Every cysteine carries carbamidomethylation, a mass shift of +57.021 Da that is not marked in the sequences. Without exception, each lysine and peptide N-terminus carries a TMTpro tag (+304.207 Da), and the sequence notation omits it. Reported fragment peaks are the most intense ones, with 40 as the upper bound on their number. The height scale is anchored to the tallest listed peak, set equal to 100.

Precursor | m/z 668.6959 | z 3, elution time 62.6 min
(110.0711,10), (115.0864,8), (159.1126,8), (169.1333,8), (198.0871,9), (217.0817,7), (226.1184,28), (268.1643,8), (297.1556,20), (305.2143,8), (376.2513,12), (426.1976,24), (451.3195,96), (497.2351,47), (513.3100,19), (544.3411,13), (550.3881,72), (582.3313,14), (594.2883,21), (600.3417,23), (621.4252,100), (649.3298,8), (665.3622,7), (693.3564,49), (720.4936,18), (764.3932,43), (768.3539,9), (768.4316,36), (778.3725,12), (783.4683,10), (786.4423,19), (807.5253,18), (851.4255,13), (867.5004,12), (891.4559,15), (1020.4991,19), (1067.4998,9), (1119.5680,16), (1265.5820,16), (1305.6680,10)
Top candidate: AHSVSVVELEETPFR
Confidence in the match: very strong
Modifications: only the fixed ones
Calculated monoisotopic mass: 2003.0648 Da
Share of listed intensity explained: 26%
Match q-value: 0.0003
Measured neutral mass: 2003.066 Da
Identified fragments: imm(H) (110.0711) | cleaved tag (305.2143) | b1 (376.2513) | b2 (513.3100) | b3-H2O (582.3313) | b3 (600.3417) | y5 (649.3298) | b5-H2O (768.4316) | y6 (778.3725) | b5 (786.4423) | b6-H2O (867.5004) | y7 (891.4559) | y8 (1020.4991) | y9 (1119.5680) | y11 (1305.6680)

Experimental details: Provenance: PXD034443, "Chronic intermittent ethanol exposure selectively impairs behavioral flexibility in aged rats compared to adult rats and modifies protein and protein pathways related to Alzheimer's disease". The sample was obtained from Rattus norvegicus. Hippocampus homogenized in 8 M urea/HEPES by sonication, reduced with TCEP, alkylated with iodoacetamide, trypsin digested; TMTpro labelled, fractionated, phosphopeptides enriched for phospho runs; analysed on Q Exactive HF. Experimental condition: material: hippocampus; time: aged (70 weeks old at start); tmt mix: ethanol gavage and water gavage rats; fraction: 18. Digestion: trypsin. Source instrument: Q Exactive HF.